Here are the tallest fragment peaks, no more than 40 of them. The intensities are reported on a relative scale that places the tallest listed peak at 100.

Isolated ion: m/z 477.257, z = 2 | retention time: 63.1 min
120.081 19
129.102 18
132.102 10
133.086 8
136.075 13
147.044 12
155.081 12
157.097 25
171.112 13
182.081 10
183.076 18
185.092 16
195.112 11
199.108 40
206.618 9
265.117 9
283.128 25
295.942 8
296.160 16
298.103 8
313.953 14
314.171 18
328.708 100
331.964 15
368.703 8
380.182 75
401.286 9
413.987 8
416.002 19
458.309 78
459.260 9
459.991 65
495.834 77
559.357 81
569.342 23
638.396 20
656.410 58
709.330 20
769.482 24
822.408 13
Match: [-17.0265]-QADPTGRLL
How sure: 99%
Runners-up: none found
Intensity explained: 46%; Protein: Myeloid differentiation primary response protein MyD88 (MYD88, Q99836); Protein positions: 67-75; Species: Homo sapiens; Stretches of unproven order: Q1-A2
Peak assignments: {"y1+": 132.10, "a2+": 155.08, "int(PT-CO)": 171.11, "b2+": 183.08, "int(PT)": 199.11, "b3+": 298.10, "y6++": 328.71, "y3+": 401.29, "y4+": 458.31, "y5+": 559.36, "y6-H2O+": 638.40, "y6+": 656.41, "b7+": 709.33, "b8+": 822.41}

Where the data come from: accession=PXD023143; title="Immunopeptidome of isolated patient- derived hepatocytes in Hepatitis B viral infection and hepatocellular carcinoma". This sample is of Homo sapiens origin. Sample conditions: extract: HLA-I bound peptides (immunoprecipitation). Was there a digestion step? No, the peptides were measured without protease treatment. How were the spectra acquired? On Orbitrap Fusion Lumos, using HCD.